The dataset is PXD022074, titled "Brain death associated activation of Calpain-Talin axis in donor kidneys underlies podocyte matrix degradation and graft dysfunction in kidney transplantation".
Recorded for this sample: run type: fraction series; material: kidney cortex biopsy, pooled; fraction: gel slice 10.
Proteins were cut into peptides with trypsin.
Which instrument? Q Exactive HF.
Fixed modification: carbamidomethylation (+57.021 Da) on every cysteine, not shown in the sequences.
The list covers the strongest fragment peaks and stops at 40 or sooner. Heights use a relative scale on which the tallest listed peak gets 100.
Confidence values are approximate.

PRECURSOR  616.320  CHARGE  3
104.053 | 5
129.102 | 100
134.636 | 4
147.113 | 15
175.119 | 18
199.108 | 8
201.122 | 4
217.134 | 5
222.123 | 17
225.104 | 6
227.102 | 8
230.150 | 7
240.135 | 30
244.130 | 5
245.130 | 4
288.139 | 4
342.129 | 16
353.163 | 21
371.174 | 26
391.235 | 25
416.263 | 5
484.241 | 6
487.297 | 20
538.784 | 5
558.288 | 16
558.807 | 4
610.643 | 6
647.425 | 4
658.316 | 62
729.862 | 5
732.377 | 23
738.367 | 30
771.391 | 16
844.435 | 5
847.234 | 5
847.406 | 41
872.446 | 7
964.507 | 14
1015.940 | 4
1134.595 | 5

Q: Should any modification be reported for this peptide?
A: No, none to report.

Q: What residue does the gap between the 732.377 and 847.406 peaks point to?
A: Taking the difference yields 115.029, in agreement with aspartate (D), residue mass 115.027.

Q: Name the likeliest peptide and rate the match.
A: RETGVDLTKDNMALQR
Confidence: near certain
Other possibilities: none found

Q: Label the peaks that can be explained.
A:
mz,ion
658.32,b6
847.41,y7
732.38,y6
487.30,y4
175.12,y1
558.29,b10(2+)
771.39,b7
872.45,b8
610.64,prec-NH3(3+)
104.05,immonium M
416.26,y3
538.78,y9(2+)

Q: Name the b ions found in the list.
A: b6, b7, b8 and b10.

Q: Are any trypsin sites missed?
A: After R1 and K9; 2 in total.

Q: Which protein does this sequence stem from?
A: Stress-70 protein, mitochondrial (HSPA9, P38646), residues 292 to 307.